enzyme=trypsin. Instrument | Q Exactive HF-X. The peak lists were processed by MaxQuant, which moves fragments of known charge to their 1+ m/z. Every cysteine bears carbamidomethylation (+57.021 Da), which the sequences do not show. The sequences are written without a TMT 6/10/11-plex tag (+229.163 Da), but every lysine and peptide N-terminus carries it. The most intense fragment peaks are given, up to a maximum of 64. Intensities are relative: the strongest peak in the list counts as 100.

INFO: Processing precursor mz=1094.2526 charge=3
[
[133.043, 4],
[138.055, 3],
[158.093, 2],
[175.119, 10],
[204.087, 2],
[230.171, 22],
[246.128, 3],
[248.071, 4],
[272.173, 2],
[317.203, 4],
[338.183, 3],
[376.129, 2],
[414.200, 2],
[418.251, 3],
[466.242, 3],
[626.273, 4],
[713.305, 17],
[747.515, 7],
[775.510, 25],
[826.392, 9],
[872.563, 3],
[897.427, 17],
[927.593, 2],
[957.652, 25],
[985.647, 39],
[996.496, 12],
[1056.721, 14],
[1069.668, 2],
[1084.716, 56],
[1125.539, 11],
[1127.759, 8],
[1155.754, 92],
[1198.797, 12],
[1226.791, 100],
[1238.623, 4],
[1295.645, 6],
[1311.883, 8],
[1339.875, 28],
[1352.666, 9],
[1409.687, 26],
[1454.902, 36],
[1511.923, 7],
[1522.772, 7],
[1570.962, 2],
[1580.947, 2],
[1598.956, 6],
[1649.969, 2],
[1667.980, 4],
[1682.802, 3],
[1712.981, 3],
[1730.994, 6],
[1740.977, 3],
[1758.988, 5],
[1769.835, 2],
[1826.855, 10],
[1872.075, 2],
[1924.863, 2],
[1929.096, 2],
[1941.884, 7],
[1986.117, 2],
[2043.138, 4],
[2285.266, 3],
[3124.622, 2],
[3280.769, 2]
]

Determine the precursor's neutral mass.
3279.736 Da, which is the difference m/z − 1.00728 multiplied by 3.

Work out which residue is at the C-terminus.
The residue is arginine (R).

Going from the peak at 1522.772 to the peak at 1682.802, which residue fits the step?
Difference 160.030, in line with cysteine (C) with carbamidomethylation (residue mass 160.031).

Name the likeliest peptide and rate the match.
STKPIVAAIN(+0.98)GSCLGGGLEVAISCQYR 99%

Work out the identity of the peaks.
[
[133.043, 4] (imm. C(cam)),
[138.055, 3] (?),
[158.093, 2] (y(1)-17),
[175.119, 10] (y(1)),
[204.087, 2] (?),
[230.171, 22] (cleaved tag),
[246.128, 3] (?),
[248.071, 4] (SC internal),
[272.173, 2] (?),
[317.203, 4] (b(1)),
[338.183, 3] (y(2)),
[376.129, 2] (SCQ internal),
[414.200, 2] (?),
[418.251, 3] (b(2)),
[466.242, 3] (y(3)),
[626.273, 4] (y(4)),
[713.305, 17] (y(5)),
[747.515, 7] (a(3)),
[775.510, 25] (b(3)),
[826.392, 9] (y(6)),
[872.563, 3] (b(4)),
[897.427, 17] (y(7)),
[927.593, 2] (?),
[957.652, 25] (a(5)),
[985.647, 39] (b(5)),
[996.496, 12] (y(8)),
[1056.721, 14] (a(6)),
[1069.668, 2] (?),
[1084.716, 56] (b(6)),
[1125.539, 11] (y(9)),
[1127.759, 8] (a(7)),
[1155.754, 92] (b(7)),
[1198.797, 12] (a(8)),
[1226.791, 100] (b(8)),
[1238.623, 4] (y(10)),
[1295.645, 6] (y(11)),
[1311.883, 8] (a(9)),
[1339.875, 28] (b(9)),
[1352.666, 9] (y(12)),
[1409.687, 26] (y(13)),
[1454.902, 36] (b(10)),
[1511.923, 7] (b(11)),
[1522.772, 7] (y(14)),
[1570.962, 2] (a(12)),
[1580.947, 2] (b(12)-18),
[1598.956, 6] (b(12)),
[1649.969, 2] (?),
[1667.980, 4] (?),
[1682.802, 3] (y(15)),
[1712.981, 3] (?),
[1730.994, 6] (a(13)),
[1740.977, 3] (b(13)-18),
[1758.988, 5] (b(13)),
[1769.835, 2] (y(16)),
[1826.855, 10] (y(17)),
[1872.075, 2] (b(14)),
[1924.863, 2] (y(18)-17),
[1929.096, 2] (b(15)),
[1941.884, 7] (y(18)),
[1986.117, 2] (b(16)),
[2043.138, 4] (b(17)),
[2285.266, 3] (b(19)),
[3124.622, 2] (?),
[3280.769, 2] (p)
]

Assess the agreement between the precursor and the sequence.
Computed m/z 1094.2526, giving 0.0 ppm error.

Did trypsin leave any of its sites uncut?
No missed cleavages.

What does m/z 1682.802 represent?
The m/z 1682.802 peak is y(15), meaning the last 15 residues (CLGGGLEVAISCQYR), charge 1+.

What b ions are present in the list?
b1, b2, b3, b4, b5, b6, b7, b8, b9, b10, b11, b12, b13, b14, b15, b16, b17 and b19.